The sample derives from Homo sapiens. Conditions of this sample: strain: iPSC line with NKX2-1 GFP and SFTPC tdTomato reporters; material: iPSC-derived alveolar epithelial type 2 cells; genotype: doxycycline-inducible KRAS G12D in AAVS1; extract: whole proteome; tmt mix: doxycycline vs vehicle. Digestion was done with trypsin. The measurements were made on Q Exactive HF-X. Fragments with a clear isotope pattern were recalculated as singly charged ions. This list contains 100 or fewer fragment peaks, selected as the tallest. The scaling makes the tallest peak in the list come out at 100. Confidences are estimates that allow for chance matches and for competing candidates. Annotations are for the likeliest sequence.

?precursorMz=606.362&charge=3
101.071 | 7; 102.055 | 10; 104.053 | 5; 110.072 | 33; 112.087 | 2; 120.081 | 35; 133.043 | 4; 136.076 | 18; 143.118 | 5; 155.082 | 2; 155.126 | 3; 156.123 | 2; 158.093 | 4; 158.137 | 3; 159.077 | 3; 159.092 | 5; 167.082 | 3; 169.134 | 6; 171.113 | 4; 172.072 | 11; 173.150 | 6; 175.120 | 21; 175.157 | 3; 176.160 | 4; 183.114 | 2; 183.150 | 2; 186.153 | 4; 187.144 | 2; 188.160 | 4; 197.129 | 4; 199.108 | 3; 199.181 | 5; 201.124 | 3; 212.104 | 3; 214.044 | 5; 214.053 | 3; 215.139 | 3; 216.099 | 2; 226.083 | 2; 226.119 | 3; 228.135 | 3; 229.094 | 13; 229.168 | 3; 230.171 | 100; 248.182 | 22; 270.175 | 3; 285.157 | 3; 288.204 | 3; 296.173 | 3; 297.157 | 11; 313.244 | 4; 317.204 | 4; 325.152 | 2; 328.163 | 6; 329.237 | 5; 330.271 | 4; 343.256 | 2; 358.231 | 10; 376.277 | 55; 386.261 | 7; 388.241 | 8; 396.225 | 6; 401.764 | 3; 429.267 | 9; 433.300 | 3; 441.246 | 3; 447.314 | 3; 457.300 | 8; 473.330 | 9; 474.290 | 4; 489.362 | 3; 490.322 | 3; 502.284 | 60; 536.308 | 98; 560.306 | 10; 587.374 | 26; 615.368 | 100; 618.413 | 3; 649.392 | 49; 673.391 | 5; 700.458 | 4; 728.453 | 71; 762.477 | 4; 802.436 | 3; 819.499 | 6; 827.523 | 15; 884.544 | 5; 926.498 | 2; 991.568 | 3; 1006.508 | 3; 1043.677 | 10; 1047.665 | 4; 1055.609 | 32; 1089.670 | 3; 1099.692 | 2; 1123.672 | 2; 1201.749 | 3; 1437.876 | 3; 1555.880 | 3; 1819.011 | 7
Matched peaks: 376.28 -> y1 +K(tmt), 536.31 -> y2 +C(cam), 649.39 -> y3 +I, 762.48 -> y4 +L, 819.50 -> y5 +G, 317.20 -> b1 +(tmt)-S, 388.24 -> b2 +A, 502.28 -> b3 +N, 615.37 -> b4 +I, 728.45 -> b5 +L, 827.52 -> b6 +V, 884.54 -> b7 +G, 1055.61 -> b9 +NG, 474.29 -> a3, 587.37 -> a4, 700.46 -> a5, 143.12 -> internal-GL-CO, 171.11 -> internal-GL, 172.07 -> internal-GN, 228.14 -> internal-NI, 229.09 -> internal-GNG, 285.16 -> internal-NGL, 328.16 -> internal-VGNG, 133.04 -> immonium C(cam), 230.17 -> intact tag
Sequence: (tmt)-SANILVGNGLIC(cam)K(tmt)
How sure: 99%
Other possibilities: none found
Molecular formula: C74[13C]8H143N19[15N]2O22S | Calculated mass: 1816.0646 Da | Share of listed intensity explained: 62% | Source protein: Tyrosine-protein kinase Fyn (FYN, P06241) | Species: Homo sapiens | Measured neutral mass: 1816.064 Da